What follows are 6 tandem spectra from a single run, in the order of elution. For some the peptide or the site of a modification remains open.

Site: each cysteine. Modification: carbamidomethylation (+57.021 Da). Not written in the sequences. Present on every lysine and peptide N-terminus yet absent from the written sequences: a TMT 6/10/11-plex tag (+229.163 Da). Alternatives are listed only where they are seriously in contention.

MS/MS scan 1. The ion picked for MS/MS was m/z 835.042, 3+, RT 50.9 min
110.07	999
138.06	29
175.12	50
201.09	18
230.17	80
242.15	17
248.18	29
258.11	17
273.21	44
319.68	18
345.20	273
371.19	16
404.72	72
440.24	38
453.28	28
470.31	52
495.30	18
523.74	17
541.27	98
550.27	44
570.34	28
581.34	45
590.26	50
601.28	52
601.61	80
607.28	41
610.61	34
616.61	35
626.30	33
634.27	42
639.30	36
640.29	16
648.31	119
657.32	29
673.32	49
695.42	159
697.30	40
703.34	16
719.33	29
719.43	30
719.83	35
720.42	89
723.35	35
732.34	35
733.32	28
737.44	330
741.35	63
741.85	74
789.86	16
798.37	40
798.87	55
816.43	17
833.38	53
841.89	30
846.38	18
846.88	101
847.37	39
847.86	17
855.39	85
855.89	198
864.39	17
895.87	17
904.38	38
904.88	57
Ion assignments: 110.07 imm(H), 345.20 b1, 648.31 b10-H3PO4++, 541.27 b8-H3PO4++, 855.39 b14-H3PO4++, 230.17 cleaved tag, 741.85 b12-H3PO4++ 13C, 404.72 b5-H3PO4++, 741.35 b12-H3PO4++, 904.88 b14++ 13C, 798.87 b13-H3PO4++ 13C, 590.26 b8++, 798.37 b13-H3PO4++, 697.30 b10++, 440.24 b6-H3PO4++, 904.38 b14++, 319.68 b3++, 201.09 int(AE), 242.15 int(LGA), 895.87 b14-NH3++, 258.11 int(GAE), 371.19 y4-H2O
ID: DHRTS(+79.97)ASDVDADNNHLGAEVA
Estimated probability: 60%
Not ruled out: DHRT(+79.97)SASDVDADNNHLGAEVA 30%

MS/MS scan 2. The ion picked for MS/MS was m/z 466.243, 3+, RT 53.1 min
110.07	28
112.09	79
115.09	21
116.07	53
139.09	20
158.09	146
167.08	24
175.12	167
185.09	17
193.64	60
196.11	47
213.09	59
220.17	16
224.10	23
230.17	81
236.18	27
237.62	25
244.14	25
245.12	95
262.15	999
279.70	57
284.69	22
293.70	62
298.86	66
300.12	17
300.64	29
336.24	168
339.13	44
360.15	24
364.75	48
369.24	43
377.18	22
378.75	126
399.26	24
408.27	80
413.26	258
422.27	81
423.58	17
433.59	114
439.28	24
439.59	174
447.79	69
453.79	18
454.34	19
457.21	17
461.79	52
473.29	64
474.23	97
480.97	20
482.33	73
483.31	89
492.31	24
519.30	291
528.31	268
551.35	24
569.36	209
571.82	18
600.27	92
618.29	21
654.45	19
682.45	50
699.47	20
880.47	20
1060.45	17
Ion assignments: 262.15 y2, 519.30 b8-H3PO4++, 413.26 b6-H3PO4++, 569.36 b3-NH3, 175.12 y1, 158.09 y1-NH3, 378.75 b5++, 433.59 p-H3PO4+++, 474.23 y4, 245.12 y2-NH3, 600.27 y6-H3PO4, 230.17 cleaved tag, 112.09 imm(R-NH3), 482.33 b2-NH3, 293.70 b3++, 193.64 b1++, 213.09 int(PD), 461.79 b7-H3PO4++, 682.45 b4-NH3, 300.64 y6-H3PO4++, 244.14 y2-H2O, 237.62 y4++, 360.15 y3-NH3, 284.69 b3-H2O++, 377.18 y3, 699.47 b4, 185.09 int(PD-CO), 457.21 y4-NH3, 300.12 int(PDS)
ID: RLSLGS(+79.97)PDSR
Estimated probability: 99%
Formula: C52[13C]4H99N17[15N]O21P
Order not shown by the fragments: L2-S3

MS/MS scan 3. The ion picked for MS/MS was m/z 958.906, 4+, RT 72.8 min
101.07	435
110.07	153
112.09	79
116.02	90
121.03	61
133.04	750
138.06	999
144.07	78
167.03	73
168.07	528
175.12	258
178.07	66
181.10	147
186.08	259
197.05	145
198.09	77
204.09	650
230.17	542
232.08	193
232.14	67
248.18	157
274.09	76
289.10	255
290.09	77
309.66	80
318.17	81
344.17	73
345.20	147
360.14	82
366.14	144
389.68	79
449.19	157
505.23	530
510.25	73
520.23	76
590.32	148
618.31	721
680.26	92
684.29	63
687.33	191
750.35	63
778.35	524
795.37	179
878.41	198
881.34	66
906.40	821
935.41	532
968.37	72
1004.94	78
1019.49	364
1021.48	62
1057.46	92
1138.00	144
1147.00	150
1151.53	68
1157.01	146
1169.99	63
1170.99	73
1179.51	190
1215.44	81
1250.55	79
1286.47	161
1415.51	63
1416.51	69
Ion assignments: 906.40 b5, 133.04 imm(C(cam)), 618.31 b3, 230.17 cleaved tag, 935.41 y15++, 505.23 b2, 778.35 b4, 101.07 imm(Q), 1019.49 b6, 175.12 y1, 289.10 int(CAG), 878.41 a5, 1179.51 b7, 1286.47 y12, 449.19 y4, 590.32 a3, 345.20 b1, 680.26 y6, 360.14 int(CAQ), 1215.44 y11, 112.09 imm(R-NH3), 1250.55 b8, 520.23 y5, 968.37 y9, 1416.51 y13 13C, 1151.53 a7, 232.14 y2, 881.34 y8, 750.35 a4, 1415.51 y13
ID: DCLCQLCAQPM(+15.99)SSS(+79.97)PKEASCSSNCAGCGR
Estimated probability: 60%
Not ruled out: DCLCQLCAQPM(+15.99)S(+79.97)SSPKEASCSSNCAGCGR 20%; DCLCQLCAQPM(+15.99)SS(+79.97)SPKEASCSSNCAGCGR 15%

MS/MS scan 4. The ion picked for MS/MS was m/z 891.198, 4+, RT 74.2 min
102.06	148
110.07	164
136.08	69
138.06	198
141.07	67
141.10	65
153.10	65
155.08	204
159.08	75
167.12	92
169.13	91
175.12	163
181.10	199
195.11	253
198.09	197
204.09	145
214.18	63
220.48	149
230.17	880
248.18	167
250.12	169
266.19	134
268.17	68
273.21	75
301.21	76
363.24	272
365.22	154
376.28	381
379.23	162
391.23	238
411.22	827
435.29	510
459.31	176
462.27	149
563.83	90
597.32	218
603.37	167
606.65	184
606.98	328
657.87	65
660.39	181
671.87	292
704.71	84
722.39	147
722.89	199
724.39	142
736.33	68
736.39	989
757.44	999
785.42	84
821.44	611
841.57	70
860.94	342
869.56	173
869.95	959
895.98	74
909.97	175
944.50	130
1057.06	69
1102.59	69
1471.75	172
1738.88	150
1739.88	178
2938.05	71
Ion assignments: 757.44 y6-CH4SO, 736.39 b10++, 869.95 b13-H3PO4++, 230.17 cleaved tag, 411.22 y6++, 821.44 y6, 435.29 b5++, 376.28 y1, 671.87 b9++, 391.23 int(PPPV), 660.39 y5-CH4SO, 1739.88 b13-H3PO4 13C, 459.31 y2-CH4SO, 869.56 b5, 1471.75 b10, 603.37 y4-CH4SO, 379.23 y6-CH4SO++, 365.22 int(PPVA), 1738.88 b13-H3PO4, 462.27 int(PPPVA), 102.06 imm(E), 724.39 y5, 563.83 b7++, 301.21 b1, 273.21 a1, 841.57 a5, 268.17 int(PVA)
ID: AGGPKPCSEEPST(+79.97)PPPVAVGTGEPGGSM(+15.99)K
Estimated probability: 60%
Not ruled out: AGGPKPCSEEPS(+79.97)TPPPVAVGTGEPGGSM(+15.99)K 25%

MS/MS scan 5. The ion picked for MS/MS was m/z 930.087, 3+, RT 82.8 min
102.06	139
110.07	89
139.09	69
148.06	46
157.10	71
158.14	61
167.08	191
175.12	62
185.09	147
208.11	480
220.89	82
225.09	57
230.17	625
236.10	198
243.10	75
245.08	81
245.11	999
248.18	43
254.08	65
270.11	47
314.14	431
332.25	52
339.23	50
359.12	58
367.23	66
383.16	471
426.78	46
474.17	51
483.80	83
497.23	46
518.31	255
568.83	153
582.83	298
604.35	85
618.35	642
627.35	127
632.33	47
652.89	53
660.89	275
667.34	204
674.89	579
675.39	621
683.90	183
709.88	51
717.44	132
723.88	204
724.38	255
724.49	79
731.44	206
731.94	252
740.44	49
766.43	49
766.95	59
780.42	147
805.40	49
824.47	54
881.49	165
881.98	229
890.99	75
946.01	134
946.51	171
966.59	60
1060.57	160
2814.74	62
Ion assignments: 245.11 y2, 618.35 b7-H3PO4++, 230.17 cleaved tag, 675.39 b8-H3PO4++ 13C, 674.89 b8-H3PO4++, 314.14 y3-H3PO4, 582.83 b6-H3PO4++, 724.38 b8++ 13C, 518.31 b5-H3PO4++, 731.94 b9-H3PO4++ 13C, 731.44 b9-H3PO4++, 667.34 b7++, 723.88 b8++, 946.51 b13-H3PO4++ 13C, 881.49 b12-H3PO4++, 780.42 b9++, 102.06 imm(E), 946.01 b13-H3PO4++, 110.07 imm(H), 483.80 b4++, 245.08 int(DE), 724.49 b2, 367.23 b1, 966.59 b4, 766.95 b10-H3PO4++, 359.12 int(NDE), 474.17 y4-H3PO4, 339.23 a1, 426.78 b3++, 148.06 y1
ID: HKQNS(+79.97)EALIANDELDCS(+79.97)PE
Estimated probability: 99%
Formula: C104[13C]8H182N28[15N]2O46P2S
Order not shown by the fragments: S5-A7, A10-S17

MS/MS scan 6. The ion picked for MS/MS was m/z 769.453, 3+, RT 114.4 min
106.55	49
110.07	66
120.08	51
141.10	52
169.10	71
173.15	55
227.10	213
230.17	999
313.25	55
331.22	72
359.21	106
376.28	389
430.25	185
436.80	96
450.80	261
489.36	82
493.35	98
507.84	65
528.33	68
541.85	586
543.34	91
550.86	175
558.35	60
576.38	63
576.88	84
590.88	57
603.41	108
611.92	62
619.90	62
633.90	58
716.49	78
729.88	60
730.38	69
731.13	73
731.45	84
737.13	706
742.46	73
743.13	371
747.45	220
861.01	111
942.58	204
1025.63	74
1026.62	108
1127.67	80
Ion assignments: 230.17 cleaved tag, 541.85 b6-H3PO4++, 376.28 y1, 450.80 b4++, 942.58 y6, 430.25 b2, 603.41 y3, 359.21 b1, 543.34 b3, 489.36 y2, 716.49 y4, 331.22 a1, 633.90 b8-H3PO4++
ID: EALKIS(+79.97)PSPELNLK
Estimated probability: 60%
Not ruled out: EALKISPS(+79.97)PELNLK 35%

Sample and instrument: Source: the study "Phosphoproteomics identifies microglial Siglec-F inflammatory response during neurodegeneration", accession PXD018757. The origin of the sample is Mus musculus. The sample: method: TMT labelled, phosphopeptide enrichment, LC-MS/MS. Enzyme used for proteolysis: trypsin. For these spectra the fragmentation method was HCD.